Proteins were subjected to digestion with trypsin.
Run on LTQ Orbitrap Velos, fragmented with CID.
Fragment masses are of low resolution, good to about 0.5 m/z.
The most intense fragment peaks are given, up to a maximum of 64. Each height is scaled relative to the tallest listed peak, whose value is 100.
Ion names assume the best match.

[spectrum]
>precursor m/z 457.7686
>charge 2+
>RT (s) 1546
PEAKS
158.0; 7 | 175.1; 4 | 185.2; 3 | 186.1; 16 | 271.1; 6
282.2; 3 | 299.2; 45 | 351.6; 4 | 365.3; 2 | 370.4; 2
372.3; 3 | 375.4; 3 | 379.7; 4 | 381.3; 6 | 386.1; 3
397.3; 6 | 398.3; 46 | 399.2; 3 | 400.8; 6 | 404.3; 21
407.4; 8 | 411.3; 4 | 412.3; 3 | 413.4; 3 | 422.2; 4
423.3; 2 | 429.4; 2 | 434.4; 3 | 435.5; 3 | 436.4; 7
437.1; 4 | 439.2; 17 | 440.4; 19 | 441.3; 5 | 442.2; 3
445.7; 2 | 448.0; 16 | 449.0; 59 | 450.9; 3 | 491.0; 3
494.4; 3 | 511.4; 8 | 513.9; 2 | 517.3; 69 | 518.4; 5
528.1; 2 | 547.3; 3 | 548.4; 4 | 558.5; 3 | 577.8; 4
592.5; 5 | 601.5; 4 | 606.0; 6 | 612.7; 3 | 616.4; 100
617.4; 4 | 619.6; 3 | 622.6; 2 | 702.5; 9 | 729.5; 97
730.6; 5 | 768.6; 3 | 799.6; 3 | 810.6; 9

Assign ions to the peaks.
186.1 (b2), 271.1 (a3), 282.2 (b3-NH3), 299.2 (b3), 381.3 (b4-NH3), 398.3 (b4), 399.2 (b4 M+1), 404.3 (y4), 449.0 (parent-H2O(2+)), 494.4 (b5-NH3), 511.4 (b5), 517.3 (y5), 518.4 (y5 M+1), 616.4 (y6), 617.4 (y6 M+1), 729.5 (y7), 730.6 (y7 M+1), 768.6 (b8)

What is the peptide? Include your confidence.
1. NALVIGAEK [0.99]